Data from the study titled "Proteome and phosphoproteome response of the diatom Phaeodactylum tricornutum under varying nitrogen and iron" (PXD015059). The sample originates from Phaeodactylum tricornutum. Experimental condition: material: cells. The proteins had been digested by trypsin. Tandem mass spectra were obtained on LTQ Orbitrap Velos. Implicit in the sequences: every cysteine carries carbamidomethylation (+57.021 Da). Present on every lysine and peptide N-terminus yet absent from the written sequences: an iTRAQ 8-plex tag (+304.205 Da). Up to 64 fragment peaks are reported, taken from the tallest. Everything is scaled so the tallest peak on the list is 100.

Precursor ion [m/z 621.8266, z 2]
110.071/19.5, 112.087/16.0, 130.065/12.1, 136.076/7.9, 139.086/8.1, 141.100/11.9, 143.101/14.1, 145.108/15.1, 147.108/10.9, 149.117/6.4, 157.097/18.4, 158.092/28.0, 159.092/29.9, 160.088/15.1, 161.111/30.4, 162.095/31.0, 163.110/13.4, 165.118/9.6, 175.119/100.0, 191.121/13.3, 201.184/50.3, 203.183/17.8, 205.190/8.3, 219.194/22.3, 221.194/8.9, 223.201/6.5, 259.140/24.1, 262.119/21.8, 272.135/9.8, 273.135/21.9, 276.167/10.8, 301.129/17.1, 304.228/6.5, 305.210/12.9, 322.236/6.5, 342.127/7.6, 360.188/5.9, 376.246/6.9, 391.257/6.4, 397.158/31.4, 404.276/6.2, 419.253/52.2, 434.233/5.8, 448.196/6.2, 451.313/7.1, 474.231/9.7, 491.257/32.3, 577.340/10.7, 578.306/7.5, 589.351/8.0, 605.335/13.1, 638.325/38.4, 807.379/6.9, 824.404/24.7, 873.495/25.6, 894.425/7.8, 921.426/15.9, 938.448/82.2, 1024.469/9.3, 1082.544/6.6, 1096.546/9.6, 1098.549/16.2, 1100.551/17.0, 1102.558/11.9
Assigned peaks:
| m/z | ion |
|---|---|
| 175.12 | y1 +R |
| 276.17 | y2 +T |
| 434.23 | y4 +GT |
| 491.26 | y5 +G |
| 638.33 | y6 +F |
| 824.40 | y7 +W |
| 419.25 | b1 +N |
| 605.34 | b2 +W |
| 158.09 | y1-NH3 |
| 259.14 | y2-NH3 |
| 360.19 | y3-NH3 |
| 474.23 | y5-NH3 |
| 807.38 | y7-NH3 |
| 391.26 | a1 |
| 577.34 | a2 |
| 262.12 | internal FGG |
| 448.20 | internal WFGG |
| 112.09 | imm(R-NH3) |
| 159.09 | imm(W) |
| 305.21 | whole tag |
Peptide call: NWFGGTTR (99%)
Mods: only the fixed ones; Explained intensity: 40%; Bond coverage: 6 of 7; From protein: EF-hand domain-containing protein (PTTT1_LOCUS10754, A0A8J9X4C5); Protein's organism: Phaeodactylum tricornutum; Precursor neutral mass: 1241.639 Da; Order not shown by the fragments: G5-T6